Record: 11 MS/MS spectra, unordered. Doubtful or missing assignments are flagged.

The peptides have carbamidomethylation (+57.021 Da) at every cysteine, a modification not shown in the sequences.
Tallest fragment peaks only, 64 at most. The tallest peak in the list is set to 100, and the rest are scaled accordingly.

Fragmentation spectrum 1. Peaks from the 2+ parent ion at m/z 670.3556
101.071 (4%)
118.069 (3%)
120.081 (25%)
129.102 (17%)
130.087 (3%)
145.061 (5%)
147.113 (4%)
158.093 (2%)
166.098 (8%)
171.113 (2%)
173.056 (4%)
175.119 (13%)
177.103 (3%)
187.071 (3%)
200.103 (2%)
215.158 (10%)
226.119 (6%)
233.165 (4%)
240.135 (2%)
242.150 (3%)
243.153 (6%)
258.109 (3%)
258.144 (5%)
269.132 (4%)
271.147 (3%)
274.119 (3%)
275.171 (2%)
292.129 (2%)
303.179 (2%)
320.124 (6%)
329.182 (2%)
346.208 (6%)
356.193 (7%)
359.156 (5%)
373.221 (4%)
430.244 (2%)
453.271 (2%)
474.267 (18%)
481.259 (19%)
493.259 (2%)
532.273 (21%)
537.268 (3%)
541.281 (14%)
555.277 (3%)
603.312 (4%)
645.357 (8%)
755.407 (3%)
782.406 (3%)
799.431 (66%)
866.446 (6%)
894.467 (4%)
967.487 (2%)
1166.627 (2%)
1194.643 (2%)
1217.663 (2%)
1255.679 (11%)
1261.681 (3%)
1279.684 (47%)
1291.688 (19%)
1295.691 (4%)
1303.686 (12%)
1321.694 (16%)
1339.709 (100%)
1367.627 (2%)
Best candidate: KLMTDYKDIGR
Estimated probability: 0.85
Peak identities:
158.093 y1-NH3
175.119 y1
373.221 b3
474.267 b4
866.446 y7
967.487 y8
1339.709 precursor

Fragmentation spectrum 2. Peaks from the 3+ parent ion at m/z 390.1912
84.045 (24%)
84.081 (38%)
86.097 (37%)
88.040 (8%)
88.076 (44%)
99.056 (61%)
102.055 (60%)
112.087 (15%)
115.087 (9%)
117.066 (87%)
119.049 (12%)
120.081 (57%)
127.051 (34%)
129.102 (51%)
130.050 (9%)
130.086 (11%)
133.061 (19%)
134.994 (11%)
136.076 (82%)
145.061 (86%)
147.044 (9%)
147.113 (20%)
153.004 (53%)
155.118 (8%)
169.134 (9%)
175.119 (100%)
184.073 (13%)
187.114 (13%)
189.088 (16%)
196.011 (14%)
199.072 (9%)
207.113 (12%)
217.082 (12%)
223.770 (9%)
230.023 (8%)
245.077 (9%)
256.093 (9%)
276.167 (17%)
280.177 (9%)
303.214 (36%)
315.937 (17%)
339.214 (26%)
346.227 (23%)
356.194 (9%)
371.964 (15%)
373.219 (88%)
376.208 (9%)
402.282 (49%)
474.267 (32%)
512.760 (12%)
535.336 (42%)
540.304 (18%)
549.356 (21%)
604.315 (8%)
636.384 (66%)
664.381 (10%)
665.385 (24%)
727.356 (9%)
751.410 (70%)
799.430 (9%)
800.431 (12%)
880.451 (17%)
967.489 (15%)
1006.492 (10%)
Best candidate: GSGSEDSFVKR
Estimated probability: 0.99
Peak identities:
84.045 immonium E-H2O
84.081 immonium K-NH3
88.040 immonium D
102.055 immonium E
112.087 immonium R-NH3
117.066 a2
120.081 immonium F
127.051 b2-H2O
145.061 b2
175.119 y1
184.073 b3-H2O
303.214 y2
376.208 y6^2
402.282 y3
512.760 y9^2
549.356 y4
636.384 y5
751.410 y6
880.451 y7
967.489 y8
1006.492 y9-H2O

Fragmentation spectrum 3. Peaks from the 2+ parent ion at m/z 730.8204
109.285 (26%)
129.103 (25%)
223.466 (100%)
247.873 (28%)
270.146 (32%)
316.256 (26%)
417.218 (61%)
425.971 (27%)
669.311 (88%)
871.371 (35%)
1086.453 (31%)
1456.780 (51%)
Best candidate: SSISNTSDHDGANR
Estimated probability: 0.90
Peak identities:
270.146 b3-H2O
417.218 y4
669.311 y6
871.371 y8
1086.453 y10

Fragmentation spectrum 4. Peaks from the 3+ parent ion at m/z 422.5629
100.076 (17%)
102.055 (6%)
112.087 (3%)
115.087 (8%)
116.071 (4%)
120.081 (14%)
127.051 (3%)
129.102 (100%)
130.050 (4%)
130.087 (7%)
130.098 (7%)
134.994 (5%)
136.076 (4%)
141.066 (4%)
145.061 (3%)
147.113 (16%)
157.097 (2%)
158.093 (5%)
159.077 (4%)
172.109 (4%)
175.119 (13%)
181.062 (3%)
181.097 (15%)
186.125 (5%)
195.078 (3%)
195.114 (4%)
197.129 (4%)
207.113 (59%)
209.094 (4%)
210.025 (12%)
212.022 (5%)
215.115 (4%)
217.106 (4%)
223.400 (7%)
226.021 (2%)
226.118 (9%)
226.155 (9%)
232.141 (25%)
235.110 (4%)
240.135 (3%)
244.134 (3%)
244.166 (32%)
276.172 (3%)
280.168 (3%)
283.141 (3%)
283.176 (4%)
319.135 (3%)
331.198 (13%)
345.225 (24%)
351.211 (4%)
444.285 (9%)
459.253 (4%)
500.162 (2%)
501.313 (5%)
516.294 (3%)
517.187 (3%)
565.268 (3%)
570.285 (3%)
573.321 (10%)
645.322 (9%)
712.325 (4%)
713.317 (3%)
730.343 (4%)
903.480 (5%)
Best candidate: SFKSDKEISPK
Estimated probability: 0.99
Peak identities:
102.055 immonium E
120.081 immonium F
129.102 y1-H2O
130.087 y1-NH3
147.113 y1
157.097 y3-H2O^2
207.113 a2
217.106 b4-NH3^2
226.155 y2-H2O
235.110 b2
244.166 y2
331.198 y3
351.211 y6^2
444.285 y4
459.253 int(KSDK)
516.294 y9^2
565.268 b5
573.321 y5
903.480 y8

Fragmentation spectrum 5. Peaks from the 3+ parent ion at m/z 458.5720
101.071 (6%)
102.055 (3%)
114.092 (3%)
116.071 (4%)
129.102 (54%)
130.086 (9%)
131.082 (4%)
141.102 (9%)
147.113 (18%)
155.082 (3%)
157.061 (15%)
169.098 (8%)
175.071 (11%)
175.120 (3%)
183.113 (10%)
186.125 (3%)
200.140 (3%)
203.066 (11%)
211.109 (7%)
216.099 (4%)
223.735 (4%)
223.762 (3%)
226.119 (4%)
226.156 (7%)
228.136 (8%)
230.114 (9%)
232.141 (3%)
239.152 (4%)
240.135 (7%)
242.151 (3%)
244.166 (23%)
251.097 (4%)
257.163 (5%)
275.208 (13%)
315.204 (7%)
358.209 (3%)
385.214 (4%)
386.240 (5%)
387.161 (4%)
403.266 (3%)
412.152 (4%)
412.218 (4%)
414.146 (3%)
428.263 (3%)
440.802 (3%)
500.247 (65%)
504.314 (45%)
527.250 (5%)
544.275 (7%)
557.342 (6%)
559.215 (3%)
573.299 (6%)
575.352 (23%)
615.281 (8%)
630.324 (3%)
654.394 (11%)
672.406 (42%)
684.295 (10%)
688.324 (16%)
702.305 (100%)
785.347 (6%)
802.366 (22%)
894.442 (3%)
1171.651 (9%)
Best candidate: SDLRDDPATQKK
Estimated probability: 0.99
Peak identities:
101.071 immonium Q
129.102 y1-H2O
130.086 y1-NH3
141.102 int(PA-CO)
147.113 y1
169.098 int(PA)
175.071 a2
203.066 b2
230.114 int(TQ)
257.163 int(QK)
275.208 y2
358.209 int(TQK)
385.214 y7-H2O^2
386.240 y3-NH3
387.161 int(RDD)
403.266 y3
500.247 int(DLRD)
504.314 y4
557.342 y5-H2O
575.352 y5
654.394 y6-H2O
672.406 y6
684.295 b6-H2O
702.305 b6
1171.651 y10

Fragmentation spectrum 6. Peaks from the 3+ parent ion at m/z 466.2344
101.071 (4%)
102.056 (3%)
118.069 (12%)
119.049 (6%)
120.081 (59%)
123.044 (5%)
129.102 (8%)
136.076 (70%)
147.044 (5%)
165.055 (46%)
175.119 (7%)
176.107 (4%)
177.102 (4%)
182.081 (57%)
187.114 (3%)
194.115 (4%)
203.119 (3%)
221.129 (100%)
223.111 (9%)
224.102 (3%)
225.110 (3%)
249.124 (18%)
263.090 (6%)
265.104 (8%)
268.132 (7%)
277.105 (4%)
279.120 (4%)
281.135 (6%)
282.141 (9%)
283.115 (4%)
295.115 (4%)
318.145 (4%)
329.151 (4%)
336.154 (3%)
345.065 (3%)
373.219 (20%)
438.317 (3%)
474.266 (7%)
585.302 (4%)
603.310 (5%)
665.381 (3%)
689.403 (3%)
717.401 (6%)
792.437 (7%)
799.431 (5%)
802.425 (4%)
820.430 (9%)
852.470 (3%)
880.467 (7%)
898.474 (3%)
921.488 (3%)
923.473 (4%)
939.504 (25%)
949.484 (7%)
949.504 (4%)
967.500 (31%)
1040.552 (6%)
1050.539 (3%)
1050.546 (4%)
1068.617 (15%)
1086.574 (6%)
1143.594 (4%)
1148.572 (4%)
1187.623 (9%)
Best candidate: TFSYKRPSTFY
Estimated probability: 0.99
Peak identities:
120.081 immonium F
136.076 immonium Y
182.081 y1
221.129 a2
249.124 b2
318.145 b3-H2O
329.151 y2
336.154 b3
852.470 a7
880.467 b7
898.474 y7
939.504 a8
949.484 b8-H2O
967.500 b8
1050.539 b9-H2O
1148.572 y9

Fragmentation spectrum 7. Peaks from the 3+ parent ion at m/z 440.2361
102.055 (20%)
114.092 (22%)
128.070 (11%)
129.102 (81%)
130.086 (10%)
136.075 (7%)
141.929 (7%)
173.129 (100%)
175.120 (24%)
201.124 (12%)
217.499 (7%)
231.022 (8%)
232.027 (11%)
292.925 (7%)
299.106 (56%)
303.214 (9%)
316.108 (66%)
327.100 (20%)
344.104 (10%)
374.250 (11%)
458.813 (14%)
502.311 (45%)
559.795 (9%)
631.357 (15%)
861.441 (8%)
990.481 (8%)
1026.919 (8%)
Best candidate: SIKETEEGAAKR
Estimated probability: 0.99
Peak identities:
102.055 immonium E
173.129 a2
175.120 y1
201.124 b2
303.214 y2
374.250 y3
502.311 y5
559.795 y10^2
631.357 y6
861.441 y8
990.481 y9

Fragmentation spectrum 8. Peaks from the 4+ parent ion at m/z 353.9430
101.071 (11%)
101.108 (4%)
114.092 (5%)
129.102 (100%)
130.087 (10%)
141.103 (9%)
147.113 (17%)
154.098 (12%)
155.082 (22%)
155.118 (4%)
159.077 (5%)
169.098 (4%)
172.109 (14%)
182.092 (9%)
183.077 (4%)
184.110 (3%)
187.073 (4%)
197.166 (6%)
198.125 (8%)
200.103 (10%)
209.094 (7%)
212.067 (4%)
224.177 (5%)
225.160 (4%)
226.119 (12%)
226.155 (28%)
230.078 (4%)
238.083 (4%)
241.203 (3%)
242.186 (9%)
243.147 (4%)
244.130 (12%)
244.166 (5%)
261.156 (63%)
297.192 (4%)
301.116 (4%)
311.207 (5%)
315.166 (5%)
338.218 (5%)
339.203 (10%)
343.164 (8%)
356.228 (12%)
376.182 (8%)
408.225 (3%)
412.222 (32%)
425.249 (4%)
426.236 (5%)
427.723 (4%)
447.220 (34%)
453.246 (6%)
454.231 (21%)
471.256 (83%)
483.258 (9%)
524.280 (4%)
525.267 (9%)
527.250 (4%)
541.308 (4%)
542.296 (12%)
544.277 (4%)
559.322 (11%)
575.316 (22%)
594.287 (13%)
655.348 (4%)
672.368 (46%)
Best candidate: KLNDAQAPKADNK
Estimated probability: 0.99
Peak identities:
101.071 immonium Q
101.108 a1
129.102 y1-H2O
130.087 y1-NH3
141.103 int(AP-CO)
147.113 y1
159.077 int(DA-CO)
169.098 int(AP)
172.109 int(AQ-CO)
187.073 int(DA)
200.103 int(AQ)
224.177 b2-H2O
225.160 b2-NH3
226.155 int(PK)
230.078 int(ND)
242.186 b2
243.147 y2-H2O
244.130 y2-NH3
261.156 y2
297.192 int(APK)
301.116 int(NDA)
315.166 int(KAD)
338.218 b3-H2O
339.203 b3-NH3
343.164 int(LND)
356.228 b3
376.182 y3
412.222 int(PKAD)
425.249 int(QAPK)
427.723 y8-NH3^2
447.220 y4
453.246 b4-H2O
454.231 b4-NH3
471.256 b4
524.280 b5-H2O
525.267 b5-NH3
542.296 b5
575.316 y5
672.368 y6

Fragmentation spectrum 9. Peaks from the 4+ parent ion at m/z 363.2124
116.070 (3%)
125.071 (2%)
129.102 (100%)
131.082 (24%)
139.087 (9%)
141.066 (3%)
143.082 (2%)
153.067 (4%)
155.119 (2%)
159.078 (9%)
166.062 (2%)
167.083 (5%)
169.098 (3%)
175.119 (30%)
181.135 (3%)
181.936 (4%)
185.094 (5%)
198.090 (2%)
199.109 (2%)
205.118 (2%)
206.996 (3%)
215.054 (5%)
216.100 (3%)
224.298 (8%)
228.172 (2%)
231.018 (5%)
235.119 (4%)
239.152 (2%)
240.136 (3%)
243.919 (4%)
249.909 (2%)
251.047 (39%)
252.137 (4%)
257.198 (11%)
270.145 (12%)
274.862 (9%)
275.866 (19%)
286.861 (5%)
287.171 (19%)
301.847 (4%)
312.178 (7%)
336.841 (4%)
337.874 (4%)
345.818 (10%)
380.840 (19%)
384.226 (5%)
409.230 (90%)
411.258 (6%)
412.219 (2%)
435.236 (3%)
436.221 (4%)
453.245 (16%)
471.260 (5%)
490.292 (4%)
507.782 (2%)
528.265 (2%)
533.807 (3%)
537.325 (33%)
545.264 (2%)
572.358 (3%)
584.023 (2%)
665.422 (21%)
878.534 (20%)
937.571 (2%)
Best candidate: KSAPSTGGVKKPHR
Estimated probability: 0.99
Peak identities:
131.082 int(SA-CO)
141.066 int(SA-H2O)
159.078 int(SA)
167.083 int(PS-H2O)
169.098 int(AP)
175.119 y1
185.094 int(PS)
199.109 b2-NH3
205.118 y3^2
216.100 int(TGG)
228.172 int(VK)
235.119 int(PH)
257.198 int(KK)
270.145 b3-NH3
287.171 b3
312.178 y2
384.226 b4
409.230 y3
411.258 y7^2
453.245 b5-H2O
471.260 b5
490.292 y9^2
533.807 y10^2
537.325 y4
665.422 y5
878.534 y8

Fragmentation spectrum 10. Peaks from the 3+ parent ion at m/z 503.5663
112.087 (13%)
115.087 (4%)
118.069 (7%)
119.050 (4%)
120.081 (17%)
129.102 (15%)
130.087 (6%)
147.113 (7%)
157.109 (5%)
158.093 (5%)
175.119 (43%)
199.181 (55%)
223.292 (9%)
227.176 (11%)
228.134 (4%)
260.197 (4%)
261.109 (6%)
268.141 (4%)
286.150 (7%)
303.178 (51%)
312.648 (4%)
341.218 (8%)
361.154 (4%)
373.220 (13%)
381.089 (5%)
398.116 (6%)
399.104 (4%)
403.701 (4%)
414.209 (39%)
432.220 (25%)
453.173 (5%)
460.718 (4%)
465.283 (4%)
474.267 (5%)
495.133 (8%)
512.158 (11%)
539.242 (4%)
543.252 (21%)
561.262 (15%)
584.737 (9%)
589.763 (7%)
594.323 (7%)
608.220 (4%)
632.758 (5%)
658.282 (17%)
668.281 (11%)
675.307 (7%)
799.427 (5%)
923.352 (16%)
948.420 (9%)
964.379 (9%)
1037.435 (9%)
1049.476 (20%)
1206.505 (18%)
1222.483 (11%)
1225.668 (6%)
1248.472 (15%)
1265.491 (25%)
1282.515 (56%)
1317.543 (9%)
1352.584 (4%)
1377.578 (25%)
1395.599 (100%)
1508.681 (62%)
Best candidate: unknown

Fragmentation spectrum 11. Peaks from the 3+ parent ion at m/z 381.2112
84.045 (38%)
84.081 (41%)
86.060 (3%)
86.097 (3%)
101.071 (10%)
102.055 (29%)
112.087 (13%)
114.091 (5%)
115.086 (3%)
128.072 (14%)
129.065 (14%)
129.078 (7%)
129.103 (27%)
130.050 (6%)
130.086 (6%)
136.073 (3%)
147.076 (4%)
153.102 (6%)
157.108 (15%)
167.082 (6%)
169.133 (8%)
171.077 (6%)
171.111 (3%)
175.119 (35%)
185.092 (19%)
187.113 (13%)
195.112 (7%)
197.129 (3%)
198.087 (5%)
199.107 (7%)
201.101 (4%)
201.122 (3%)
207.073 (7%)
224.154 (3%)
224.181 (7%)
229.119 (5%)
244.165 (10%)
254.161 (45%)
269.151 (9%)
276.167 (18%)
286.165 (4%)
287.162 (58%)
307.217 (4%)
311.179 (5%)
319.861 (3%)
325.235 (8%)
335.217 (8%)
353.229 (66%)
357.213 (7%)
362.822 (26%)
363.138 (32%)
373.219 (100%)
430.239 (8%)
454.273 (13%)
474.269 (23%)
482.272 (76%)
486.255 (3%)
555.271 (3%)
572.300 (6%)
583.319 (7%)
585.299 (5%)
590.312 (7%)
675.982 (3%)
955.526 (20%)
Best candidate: unknown

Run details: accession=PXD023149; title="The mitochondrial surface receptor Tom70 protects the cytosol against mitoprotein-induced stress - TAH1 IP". Material from Saccharomyces cerevisiae was analysed. Enzyme: trypsin. Note that the instrument was Q Exactive HF. The peak lists were processed by MaxQuant, which moves fragments of known charge to their 1+ m/z.